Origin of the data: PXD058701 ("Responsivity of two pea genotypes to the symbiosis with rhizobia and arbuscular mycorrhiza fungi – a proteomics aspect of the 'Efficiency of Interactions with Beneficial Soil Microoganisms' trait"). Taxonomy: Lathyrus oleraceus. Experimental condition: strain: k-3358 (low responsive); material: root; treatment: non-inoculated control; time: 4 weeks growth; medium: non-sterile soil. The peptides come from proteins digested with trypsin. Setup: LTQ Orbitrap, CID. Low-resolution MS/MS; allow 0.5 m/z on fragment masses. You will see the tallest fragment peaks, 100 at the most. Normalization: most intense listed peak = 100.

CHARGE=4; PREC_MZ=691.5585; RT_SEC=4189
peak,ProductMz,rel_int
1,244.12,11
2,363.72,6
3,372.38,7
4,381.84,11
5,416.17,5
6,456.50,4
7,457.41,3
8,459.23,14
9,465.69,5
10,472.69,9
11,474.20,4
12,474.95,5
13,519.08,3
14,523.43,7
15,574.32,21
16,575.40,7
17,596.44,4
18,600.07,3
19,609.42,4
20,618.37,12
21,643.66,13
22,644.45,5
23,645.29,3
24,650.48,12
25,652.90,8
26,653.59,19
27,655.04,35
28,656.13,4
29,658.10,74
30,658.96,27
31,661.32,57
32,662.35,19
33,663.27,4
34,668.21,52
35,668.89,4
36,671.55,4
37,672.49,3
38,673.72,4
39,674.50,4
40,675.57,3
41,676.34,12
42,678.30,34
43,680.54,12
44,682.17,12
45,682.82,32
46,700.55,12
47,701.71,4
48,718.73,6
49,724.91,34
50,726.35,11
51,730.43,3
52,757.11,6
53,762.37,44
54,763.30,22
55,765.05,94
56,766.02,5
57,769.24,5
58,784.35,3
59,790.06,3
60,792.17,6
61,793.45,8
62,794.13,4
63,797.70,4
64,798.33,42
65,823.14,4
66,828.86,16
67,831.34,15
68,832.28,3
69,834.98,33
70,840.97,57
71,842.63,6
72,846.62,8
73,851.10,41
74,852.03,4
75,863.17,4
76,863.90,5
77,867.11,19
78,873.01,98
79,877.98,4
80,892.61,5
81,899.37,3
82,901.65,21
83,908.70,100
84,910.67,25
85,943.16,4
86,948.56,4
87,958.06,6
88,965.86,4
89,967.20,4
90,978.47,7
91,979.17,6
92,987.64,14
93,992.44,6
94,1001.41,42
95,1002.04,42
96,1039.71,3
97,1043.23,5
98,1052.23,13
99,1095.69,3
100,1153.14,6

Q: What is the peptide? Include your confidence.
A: HASDEQYLGERIEGDDWTSDSQPK
P(correct): 99%
Could also be: none close

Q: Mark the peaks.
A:
244.12	y2 +PK
459.23	y4 +SQ
574.32	y5 +D
661.32	y6 +S
762.37	y7 +T
381.84	y7++
948.56	y8 +W
618.37	y11++ +GDD
682.82	y12++ +E
910.67	y16++
831.34	b7
472.69	b8++ +L
643.66	b11++ +GER
700.55	b12++ +I
765.05	b13++ +E
793.45	b14++ +G
851.10	b15++ +D
908.70	b16++ +D
1052.23	b18++ +WT
798.33	b21+++ +SDS
840.97	b22+++ +Q
901.65	y16-H2O++
668.21	b6 or b17+++
873.01	b23+++ or y15-H2O++
1001.41	b9 or b17++
575.40	y5 13C
662.35	y6 13C
763.30	y7 13C
832.28	b7 13C

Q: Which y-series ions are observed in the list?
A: y2, y4, y5, y6, y7, y8, y11, y12 and y16.

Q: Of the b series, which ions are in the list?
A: b7, b8, b11, b12, b13, b14, b15, b16, b18, b21 and b22.